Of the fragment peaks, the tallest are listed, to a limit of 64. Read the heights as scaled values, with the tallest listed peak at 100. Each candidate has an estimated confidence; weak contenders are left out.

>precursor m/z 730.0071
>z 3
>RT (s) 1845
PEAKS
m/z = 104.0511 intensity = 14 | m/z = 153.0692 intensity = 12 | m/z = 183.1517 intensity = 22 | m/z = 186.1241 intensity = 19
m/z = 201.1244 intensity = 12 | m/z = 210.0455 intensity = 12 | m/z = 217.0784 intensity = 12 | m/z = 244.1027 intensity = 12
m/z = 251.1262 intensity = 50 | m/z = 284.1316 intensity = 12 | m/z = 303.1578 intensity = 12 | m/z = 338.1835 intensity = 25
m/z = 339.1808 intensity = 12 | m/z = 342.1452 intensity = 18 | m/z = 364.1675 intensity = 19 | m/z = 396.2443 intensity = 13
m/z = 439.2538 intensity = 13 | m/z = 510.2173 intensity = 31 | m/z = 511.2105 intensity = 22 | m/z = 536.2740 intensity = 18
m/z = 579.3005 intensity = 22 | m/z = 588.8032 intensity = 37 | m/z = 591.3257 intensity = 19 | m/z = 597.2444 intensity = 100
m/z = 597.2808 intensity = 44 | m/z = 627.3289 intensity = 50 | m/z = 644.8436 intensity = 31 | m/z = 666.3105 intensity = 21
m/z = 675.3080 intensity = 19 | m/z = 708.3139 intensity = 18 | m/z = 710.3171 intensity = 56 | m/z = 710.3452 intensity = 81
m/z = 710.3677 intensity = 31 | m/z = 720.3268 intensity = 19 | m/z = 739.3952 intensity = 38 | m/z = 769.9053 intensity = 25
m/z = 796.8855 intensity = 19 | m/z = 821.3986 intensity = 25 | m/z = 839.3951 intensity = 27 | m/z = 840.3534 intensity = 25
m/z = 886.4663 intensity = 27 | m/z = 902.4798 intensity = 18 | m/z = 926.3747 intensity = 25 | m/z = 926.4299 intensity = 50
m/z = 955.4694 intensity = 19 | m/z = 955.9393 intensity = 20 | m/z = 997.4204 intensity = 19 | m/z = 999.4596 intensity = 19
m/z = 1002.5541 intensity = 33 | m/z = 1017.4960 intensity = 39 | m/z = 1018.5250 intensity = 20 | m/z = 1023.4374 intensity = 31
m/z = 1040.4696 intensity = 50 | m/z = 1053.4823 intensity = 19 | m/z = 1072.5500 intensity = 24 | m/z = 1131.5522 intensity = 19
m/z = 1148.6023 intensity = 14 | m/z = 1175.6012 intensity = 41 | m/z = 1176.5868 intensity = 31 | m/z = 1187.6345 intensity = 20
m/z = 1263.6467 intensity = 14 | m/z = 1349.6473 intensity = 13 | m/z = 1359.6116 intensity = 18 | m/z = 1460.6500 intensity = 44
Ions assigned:
y6: 710.35
y8: 926.43
a2: 251.13
y9: 1040.47
b13-H2O: 1460.65
y5: 597.28
b9: 1017.50
y4: 510.22
y9-NH3: 1023.44
y7: 839.40
y7-H2O: 821.40
y2: 338.18
b12-H2O++: 666.31
b12++: 675.31
y17++: 955.47
b9-H2O: 999.46
b10-NH3: 1131.55
b8: 902.48
immonium M: 104.05
int. PLLD: 439.25
b12: 1349.65
y2 M+1: 339.18
Rank 1: MFGKPLLDDMNSELSGDYR - 99%
Modifications: none
Mass error: +0.8 ppm
Intensity explained: 39%
Bonds covered: 10 of 18
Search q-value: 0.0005
Protein's organism: Opisthorchis viverrini
Precursor neutral mass: 2186.999 Da

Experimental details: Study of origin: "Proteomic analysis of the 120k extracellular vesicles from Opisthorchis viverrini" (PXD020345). Sample organism: Opisthorchis viverrini. Sample details: material: 120k extracellular vesicles from adult worm excretory/secretory products; medium: RPMI 1640 with 1% glucose; extract: intravesicular cargo proteins (sonication release); fraction: gel slice 3. Cleavage enzyme: trypsin. Spectra were acquired on TripleTOF 6600.